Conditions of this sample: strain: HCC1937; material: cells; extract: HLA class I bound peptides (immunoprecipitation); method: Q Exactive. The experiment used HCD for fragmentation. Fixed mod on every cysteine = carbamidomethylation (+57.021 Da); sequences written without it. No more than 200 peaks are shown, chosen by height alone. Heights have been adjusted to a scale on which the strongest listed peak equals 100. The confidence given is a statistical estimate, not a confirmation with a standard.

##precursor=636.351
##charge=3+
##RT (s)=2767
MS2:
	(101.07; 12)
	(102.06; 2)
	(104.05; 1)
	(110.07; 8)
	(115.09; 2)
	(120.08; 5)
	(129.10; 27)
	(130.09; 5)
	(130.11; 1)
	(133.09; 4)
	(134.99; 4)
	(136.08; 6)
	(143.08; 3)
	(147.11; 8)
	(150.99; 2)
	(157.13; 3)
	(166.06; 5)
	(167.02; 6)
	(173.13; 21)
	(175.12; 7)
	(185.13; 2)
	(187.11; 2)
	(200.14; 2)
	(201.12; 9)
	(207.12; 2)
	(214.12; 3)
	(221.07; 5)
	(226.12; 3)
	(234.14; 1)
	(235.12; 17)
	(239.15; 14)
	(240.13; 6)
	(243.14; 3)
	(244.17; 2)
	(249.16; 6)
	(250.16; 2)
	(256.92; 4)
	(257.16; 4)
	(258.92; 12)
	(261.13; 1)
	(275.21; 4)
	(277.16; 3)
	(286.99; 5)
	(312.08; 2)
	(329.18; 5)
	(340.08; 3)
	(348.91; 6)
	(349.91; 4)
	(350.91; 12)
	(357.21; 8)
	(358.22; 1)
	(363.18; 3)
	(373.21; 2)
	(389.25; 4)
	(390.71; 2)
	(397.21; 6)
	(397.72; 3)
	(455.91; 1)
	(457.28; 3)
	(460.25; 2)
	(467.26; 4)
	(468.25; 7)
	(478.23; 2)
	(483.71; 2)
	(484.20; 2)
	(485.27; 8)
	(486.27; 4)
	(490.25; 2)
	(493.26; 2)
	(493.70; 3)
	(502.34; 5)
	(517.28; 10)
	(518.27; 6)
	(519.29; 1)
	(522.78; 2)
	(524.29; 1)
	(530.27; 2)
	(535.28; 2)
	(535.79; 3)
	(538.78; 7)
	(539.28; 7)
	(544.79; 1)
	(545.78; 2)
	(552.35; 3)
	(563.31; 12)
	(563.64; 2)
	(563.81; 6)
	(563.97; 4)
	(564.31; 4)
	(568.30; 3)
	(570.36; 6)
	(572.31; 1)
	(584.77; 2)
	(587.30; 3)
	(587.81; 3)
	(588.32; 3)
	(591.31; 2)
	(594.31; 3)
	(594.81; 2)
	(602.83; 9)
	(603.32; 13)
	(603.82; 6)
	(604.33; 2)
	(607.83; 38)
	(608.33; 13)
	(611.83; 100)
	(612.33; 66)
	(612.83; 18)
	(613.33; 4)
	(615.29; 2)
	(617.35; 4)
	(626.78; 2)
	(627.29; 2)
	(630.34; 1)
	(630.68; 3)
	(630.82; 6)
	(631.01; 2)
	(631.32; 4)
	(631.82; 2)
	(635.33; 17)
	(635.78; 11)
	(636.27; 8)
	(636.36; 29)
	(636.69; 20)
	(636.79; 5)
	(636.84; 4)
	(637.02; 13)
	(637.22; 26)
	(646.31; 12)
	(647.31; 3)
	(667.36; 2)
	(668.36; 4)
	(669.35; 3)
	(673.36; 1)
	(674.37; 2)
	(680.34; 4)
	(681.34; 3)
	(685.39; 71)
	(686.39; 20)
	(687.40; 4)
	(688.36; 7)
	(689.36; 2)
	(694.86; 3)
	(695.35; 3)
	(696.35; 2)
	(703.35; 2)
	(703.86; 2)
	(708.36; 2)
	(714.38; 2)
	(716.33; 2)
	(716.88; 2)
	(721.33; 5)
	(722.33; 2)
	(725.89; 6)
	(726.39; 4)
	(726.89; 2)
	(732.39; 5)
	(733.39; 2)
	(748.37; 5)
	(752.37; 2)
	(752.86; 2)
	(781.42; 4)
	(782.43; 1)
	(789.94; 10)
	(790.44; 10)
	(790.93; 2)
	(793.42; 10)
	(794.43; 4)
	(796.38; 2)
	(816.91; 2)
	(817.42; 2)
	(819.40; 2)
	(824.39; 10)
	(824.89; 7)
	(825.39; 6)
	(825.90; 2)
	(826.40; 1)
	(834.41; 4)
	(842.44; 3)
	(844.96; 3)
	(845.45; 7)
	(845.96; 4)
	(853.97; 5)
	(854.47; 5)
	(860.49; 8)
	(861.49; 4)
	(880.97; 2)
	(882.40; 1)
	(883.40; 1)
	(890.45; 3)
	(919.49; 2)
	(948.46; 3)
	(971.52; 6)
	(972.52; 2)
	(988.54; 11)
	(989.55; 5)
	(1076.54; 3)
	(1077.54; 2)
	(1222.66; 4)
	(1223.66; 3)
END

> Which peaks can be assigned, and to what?
y1 +K = 147.11 | y2 +K = 275.21 | y3 +N = 389.25 | y4 +I = 502.34 | y6 +DD = 732.39 | y7 +K = 860.49 | y8 +Q = 988.54 | y9++ +H = 563.31 | y10 +P = 1222.66 | y10++ = 611.83 | y11++ +D = 669.35 | y12++ +L = 725.89 | y13++ +K = 789.94 | y14++ +Q = 853.97 | b2 +SL = 201.12 | b3 +Q = 329.18 | b4 +K = 457.28 | b5 +L = 570.36 | b6 +D = 685.39 | b7 +P = 782.43 | b8 +H = 919.49 | b8++ = 460.25 | b9++ +Q = 524.29 | b12++ +KDD = 703.35 | b14++ +IN = 816.91 | b15++ +K = 880.97 | y1-H2O = 129.10 | y1-NH3 = 130.09 | y6-H2O = 714.38 | y8-NH3 = 971.52 | y10-H2O++ = 602.83 | y10-NH3++ = 603.32 | y12-H2O++ = 716.88 | y13-NH3++ = 781.42 | y14-H2O++ = 844.96 | y14-NH3++ = 845.45 | b5-H2O = 552.35 | b6-NH3 = 668.36 | b12-NH3++ = 694.86 | a2 = 173.13 | p-NH3+++ = 630.68 | int(PH-CO) = 207.12 | int(PH) = 235.12 | int(NK) = 243.14 | int(QK) = 257.16 | int(KLD) = 357.21 | int(PHQ) = 363.18 | int(QKLD) = 485.27 | int(PHQKDD) = 721.33 | immonium Q = 101.07 | immonium H = 110.07 | y1-H2O isotope = 130.11 | int(KLD) isotope = 358.22 | int(QKLD) isotope = 486.27 | y9++ isotope = 563.81 | y9++ 2nd isotope = 564.31 | y10-NH3++ isotope = 603.82 | y10-NH3++ 2nd isotope = 604.33 | y10++ isotope = 612.33 | y10++ 2nd isotope = 612.83 | y10++ 3rd isotope = 613.33 | p-NH3+++ isotope = 631.01 | b6 isotope = 686.39 | b6 2nd isotope = 687.40 | b12++ isotope = 703.86 | y12++ isotope = 726.39 | y12++ 2nd isotope = 726.89 | y6 isotope = 733.39 | y13++ isotope = 790.44 | y13++ 2nd isotope = 790.93 | b14++ isotope = 817.42 | y14-NH3++ isotope = 845.96 | y14++ isotope = 854.47 | y7 isotope = 861.49 | y8-NH3 isotope = 972.52 | y8 isotope = 989.55 | y10 isotope = 1223.66

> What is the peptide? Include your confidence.
- SLQKLDPHQKDDINKK | 99%

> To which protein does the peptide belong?
DnaJ homolog subfamily C member 2 (DNAJC2, Q99543), residues 505 to 520.

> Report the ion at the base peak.
m/z 611.83 is assigned as y10++, that is, the last 10 residues (PHQKDDINKK), charge 2+.

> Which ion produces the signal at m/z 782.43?
m/z: 782.43 | Ion: b7 | Description: the first 7 residues (SLQKLDP), charge 1+